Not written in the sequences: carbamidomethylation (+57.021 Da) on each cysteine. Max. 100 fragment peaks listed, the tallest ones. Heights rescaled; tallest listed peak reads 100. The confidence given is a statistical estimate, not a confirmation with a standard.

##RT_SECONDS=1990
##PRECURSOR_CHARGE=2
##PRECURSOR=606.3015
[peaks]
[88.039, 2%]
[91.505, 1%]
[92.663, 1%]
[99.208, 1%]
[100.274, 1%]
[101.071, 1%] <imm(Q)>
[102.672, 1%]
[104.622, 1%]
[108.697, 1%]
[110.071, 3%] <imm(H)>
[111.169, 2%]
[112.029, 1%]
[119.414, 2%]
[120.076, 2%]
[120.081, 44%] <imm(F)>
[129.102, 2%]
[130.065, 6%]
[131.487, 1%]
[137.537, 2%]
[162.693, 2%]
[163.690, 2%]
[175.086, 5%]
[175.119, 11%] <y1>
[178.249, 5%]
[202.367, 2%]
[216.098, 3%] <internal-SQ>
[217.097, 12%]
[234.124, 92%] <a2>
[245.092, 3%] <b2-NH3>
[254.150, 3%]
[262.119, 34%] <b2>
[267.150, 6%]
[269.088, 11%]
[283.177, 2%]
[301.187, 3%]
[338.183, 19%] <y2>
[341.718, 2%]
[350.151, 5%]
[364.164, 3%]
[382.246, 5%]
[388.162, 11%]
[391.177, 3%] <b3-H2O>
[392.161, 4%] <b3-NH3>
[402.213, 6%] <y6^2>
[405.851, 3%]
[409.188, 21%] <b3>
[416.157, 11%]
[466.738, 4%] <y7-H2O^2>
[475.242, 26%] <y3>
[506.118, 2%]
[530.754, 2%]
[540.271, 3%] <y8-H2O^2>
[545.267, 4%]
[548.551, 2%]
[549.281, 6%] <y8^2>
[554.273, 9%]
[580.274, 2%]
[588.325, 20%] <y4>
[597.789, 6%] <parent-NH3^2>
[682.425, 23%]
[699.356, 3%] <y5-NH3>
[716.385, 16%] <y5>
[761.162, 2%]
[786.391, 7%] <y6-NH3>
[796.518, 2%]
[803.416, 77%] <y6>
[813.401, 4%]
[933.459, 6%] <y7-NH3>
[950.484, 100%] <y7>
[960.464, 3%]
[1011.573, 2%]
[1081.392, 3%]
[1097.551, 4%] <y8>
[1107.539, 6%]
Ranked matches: {"NFFSQLHYR": "99%"}
Mods: none
Mass error: +0.1 ppm
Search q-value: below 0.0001
Neutral mass: 1210.588 Da
Order not fixed by the main ion series: none

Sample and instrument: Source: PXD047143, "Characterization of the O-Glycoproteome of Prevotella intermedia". Taxonomy: Prevotella intermedia ATCC 25611 = DSM 20706. Recorded for this sample: strain: ATCC 25611. Protease: trypsin. These spectra were measured on Orbitrap Fusion Lumos.